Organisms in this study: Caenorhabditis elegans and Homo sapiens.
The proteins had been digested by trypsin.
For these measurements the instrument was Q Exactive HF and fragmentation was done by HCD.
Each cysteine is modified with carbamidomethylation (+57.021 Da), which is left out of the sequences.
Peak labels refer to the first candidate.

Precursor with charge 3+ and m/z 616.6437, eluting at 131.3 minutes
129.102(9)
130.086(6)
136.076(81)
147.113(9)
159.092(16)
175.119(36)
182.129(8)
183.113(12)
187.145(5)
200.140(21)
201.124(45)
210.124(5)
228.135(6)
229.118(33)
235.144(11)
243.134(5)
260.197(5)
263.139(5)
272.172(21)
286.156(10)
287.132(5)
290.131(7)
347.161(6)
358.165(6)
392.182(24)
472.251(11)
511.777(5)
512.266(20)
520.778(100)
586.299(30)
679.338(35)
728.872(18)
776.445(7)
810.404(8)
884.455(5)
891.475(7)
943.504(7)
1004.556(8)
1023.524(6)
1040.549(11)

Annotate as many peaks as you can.
136.076 = imm. Y, 159.092 = imm. W, 175.119 = y1, 201.124 = a2, 229.118 = b2, 235.144 = internal-YV-CO, 243.134 = internal-LE, 263.139 = internal-YV, 286.156 = internal-VW, 287.132 = y2-NH3, 392.182 = b3, 472.251 = y8(2+), 511.777 = y9-H2O(2+), 512.266 = y9-NH3(2+), 520.778 = y9(2+), 586.299 = y10(2+), 679.338 = y11(2+), 728.872 = y12(2+), 810.404 = y13(2+), 943.504 = y8, 1023.524 = y9-NH3, 1040.549 = y9

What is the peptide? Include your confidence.
DLYVWMPPESGRLER (high, 99%)